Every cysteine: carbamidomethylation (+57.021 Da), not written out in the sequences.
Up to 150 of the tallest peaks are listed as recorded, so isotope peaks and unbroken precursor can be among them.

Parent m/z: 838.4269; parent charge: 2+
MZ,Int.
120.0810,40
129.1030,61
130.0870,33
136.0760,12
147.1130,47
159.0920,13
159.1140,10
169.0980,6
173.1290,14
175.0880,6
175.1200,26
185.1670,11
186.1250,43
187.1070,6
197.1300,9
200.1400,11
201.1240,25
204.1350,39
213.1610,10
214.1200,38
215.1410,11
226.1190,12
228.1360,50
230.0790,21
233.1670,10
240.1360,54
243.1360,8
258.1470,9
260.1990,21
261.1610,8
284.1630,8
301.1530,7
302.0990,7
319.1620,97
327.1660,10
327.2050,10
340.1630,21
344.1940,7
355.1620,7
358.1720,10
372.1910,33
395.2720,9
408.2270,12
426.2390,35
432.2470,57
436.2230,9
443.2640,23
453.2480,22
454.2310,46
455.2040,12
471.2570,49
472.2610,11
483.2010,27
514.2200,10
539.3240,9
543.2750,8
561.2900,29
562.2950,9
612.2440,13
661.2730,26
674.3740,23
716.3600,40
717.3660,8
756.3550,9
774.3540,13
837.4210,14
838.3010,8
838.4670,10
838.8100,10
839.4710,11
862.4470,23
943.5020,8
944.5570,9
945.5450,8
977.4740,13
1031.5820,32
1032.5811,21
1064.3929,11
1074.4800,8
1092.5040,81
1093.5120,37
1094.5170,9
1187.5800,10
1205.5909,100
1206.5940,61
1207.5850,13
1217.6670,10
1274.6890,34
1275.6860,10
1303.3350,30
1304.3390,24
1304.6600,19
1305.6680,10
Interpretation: GSINVIDDSTLEIN(deam)GK [0.99]
Modifications: deamidation on N14
Elemental formula: C70H118N18O29
Calculated mass: 1674.8312 Da
Intensity explained: 63%
Bond coverage: 12 of 15
Neutral mass: 1674.839 Da
Order not fixed by the main ion series: G1-I3, S9-T10
Marked peaks: {"1205.5909": "y11", "319.1620": "y3", "1092.5040": "y10", "1206.5940": "y11 13C", "129.1030": "y1-H2O", "432.2470": "y4", "240.1360": "b3-H2O", "228.1360": "internal-IN", "471.2570": "b5", "147.1130": "y1", "454.2310": "b5-NH3", "186.1250": "y2-H2O", "204.1350": "y2", "214.1200": "internal-NV", "1093.5120": "y10 13C", "372.1910": "b4", "130.0870": "y1-NH3", "561.2900": "y5", "201.1240": "internal-SI", "443.2640": "a5", "862.4470": "y8", "674.3740": "y6", "453.2480": "b5-H2O", "1304.6600": "y12", "173.1290": "internal-SI-CO", "977.4740": "y9", "215.1410": "internal-TL", "472.2610": "b5 13C", "185.1670": "internal-VI-CO", "200.1400": "internal-IN-CO", "327.2050": "internal-INV", "1187.5800": "y11-H2O", "213.1610": "internal-VI", "1305.6680": "y12 13C", "258.1470": "b3", "197.1300": "internal-TL-H2O", "562.2950": "y5 13C", "1094.5170": "y10 13C2", "543.2750": "y5-H2O", "243.1360": "internal-LE", "355.1620": "b4-NH3", "344.1940": "a4", "301.1530": "y3-H2O", "187.1070": "y2-NH3"}

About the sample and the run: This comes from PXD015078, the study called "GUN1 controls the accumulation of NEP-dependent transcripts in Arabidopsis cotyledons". organism=Arabidopsis thaliana. The sample was digested using trypsin. The experiment used Q Exactive as its mass spectrometer.